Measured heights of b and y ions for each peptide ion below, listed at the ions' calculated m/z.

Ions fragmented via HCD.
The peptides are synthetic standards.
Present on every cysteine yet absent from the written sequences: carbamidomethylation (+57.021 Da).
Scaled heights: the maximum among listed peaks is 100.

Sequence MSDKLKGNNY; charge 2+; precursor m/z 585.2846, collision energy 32
182.081 100 y1
219.080 29 b2
296.124 29 y2
334.107 28 b3
418.735 15 y7 2+
462.202 17 b4
476.248 39 y8 2+
494.748 46 b9 2+
519.764 75 y9 2+
575.286 56 b5
595.283 64 y5
703.381 10 b6
708.367 67 y6
836.462 30 y7
874.445 20 b8
951.489 51 y8
988.488 15 b9
1038.521 58 y9

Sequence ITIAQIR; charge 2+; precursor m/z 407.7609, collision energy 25
175.119 3 y1
215.139 32 b2
288.203 2 y2
300.695 6 y5 2+
328.223 1 b3
351.219 2 y6 2+
399.260 3 b4
416.262 9 y3
487.299 49 y4
527.319 1 b5
600.383 100 y5
640.403 1 b6
701.430 59 y6

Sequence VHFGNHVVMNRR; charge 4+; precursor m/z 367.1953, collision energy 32
175.119 82 y1
237.135 62 b2
288.655 14 y4 2+
304.505 26 y7 3+
338.190 100 y5 2+
342.519 4 y8 3+
346.667 7 b6 2+
361.526 8 y9 3+
387.724 98 y6 2+
396.201 4 b7 2+
410.549 8 y10 3+
441.224 3 b4
445.263 6 y3
511.255 2 b9 2+
513.275 15 y8 2+
541.785 65 y9 2+
555.267 11 b5
615.320 33 y10 2+
692.326 4 b6
774.440 4 y6
791.395 2 b7

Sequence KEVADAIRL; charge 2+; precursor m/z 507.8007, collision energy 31
132.102 20 y1
258.145 8 b2
288.203 5 y2
357.213 7 b3
428.250 4 b4
442.253 14 b8 2+
472.324 28 y4
543.277 6 b5
587.351 23 y5
658.388 56 y6
727.398 4 b7
757.457 100 y7
886.499 84 y8

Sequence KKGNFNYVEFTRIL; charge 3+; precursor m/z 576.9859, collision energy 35
129.102 10 b2 2+
132.102 5 y1
245.186 2 y2
257.197 3 b2
288.169 1 b5 2+
325.205 1 y5 2+
345.190 3 b6 2+
401.287 6 y3
426.722 6 b7 2+
428.262 2 b4
476.256 2 b8 2+
502.335 20 y4
540.777 1 b9 2+
575.330 4 b5
649.403 46 y5
689.373 15 b6
742.886 2 b12 2+
778.446 100 y6
799.428 1 b13 2+
800.928 1 y13 2+
852.436 16 b7
877.514 24 y7
951.505 3 b8
1040.578 5 y8
1080.547 1 b9

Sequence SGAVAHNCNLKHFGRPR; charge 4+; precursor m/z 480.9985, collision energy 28
145.061 28 b2
175.119 9 y1
216.098 27 b3
385.214 9 y6 2+
512.597 57 y12 3+
536.276 100 y13 3+
562.825 6 y9 2+
569.299 51 y14 3+
592.978 55 y15 3+
611.985 47 y16 3+
642.841 6 y10 2+
699.862 38 y11 2+
768.392 14 y12 2+
803.910 11 y13 2+

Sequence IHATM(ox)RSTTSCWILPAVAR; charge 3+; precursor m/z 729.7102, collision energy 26
175.119 16 y1
251.150 63 b2
257.161 6 y5 2+
322.187 15 b3
345.224 4 y3
513.314 85 y5
626.398 57 y6
631.784 26 b11 2+
724.824 41 b12 2+
739.482 42 y7
781.366 46 b13 2+
837.908 33 b14 2+
925.562 7 y8
933.472 27 y16 2+
968.990 100 y17 2+
971.487 5 b17 2+

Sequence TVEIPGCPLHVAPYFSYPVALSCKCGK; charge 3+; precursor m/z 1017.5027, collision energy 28
147.113 2 y1
201.123 41 b2
330.166 100 b3
364.165 6 y3
443.250 16 b4
492.260 2 y4
560.286 22 y10 2+
641.818 3 y11 2+
652.291 4 y5
739.323 11 y6
852.407 7 y7
884.940 3 b16 2+
888.926 4 y15 2+
923.444 13 y8
924.445 6 y16 2+
1022.512 4 y9
1119.565 37 y10
1147.577 7 y20 2+
1274.656 5 b12
1282.628 3 y11
1304.629 36 y23 2+
1369.660 5 y12
1776.845 4 y15

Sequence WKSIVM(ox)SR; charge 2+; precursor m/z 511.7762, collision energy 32
175.119 21 y1
262.151 2 y2
315.182 11 b2
402.214 5 b3
409.186 4 y3
418.737 18 y7 2+
508.255 14 y4
515.298 26 b4
614.366 1 b5
621.339 13 y5
708.371 100 y6
836.466 9 y7

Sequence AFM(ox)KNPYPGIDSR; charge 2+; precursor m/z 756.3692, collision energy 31
175.119 3 y1
219.113 8 b2
262.151 34 y2
366.148 10 b3
377.178 3 y3
452.730 1 y8 2+
490.262 1 y4
494.243 5 b4
509.751 1 y9 2+
547.283 2 y5
573.799 4 y10 2+
608.286 17 b5
644.336 34 y6
647.316 5 y11 2+
705.339 1 b6
720.851 2 y12 2+
807.400 5 y7
868.402 4 b7
904.452 100 y8
1018.495 35 y9
1135.560 1 b10
1146.590 10 y10
1250.587 2 b11
1293.626 1 y11

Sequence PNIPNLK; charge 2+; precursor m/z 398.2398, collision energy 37
147.113 40 y1
212.103 100 b2
260.197 16 y2
325.187 35 b3
374.240 10 y3
471.293 61 y4

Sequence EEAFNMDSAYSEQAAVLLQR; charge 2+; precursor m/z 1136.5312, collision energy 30
175.119 25 y1
259.092 26 b2
303.178 22 y2
330.130 31 b3
416.262 38 y3
477.198 4 b4
529.346 80 y4
628.414 31 y5
699.451 27 y6
770.488 33 y7
898.547 37 y8
995.378 4 b9
1027.589 33 y9
1114.621 100 y10
1277.685 87 y11
1348.722 39 y12
1435.754 58 y13
1550.781 53 y14
1681.821 21 y15
1795.864 18 y16

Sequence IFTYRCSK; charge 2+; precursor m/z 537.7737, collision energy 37
147.113 5 y1
234.145 2 y2
261.160 12 b2
357.174 2 y5 2+
362.207 2 b3
394.175 8 y3
407.697 13 y6 2+
464.721 1 b7 2+
481.232 28 y7 2+
550.277 7 y4
681.372 2 b5
713.340 24 y5
814.388 100 y6
841.403 1 b6
928.435 1 b7
961.456 59 y7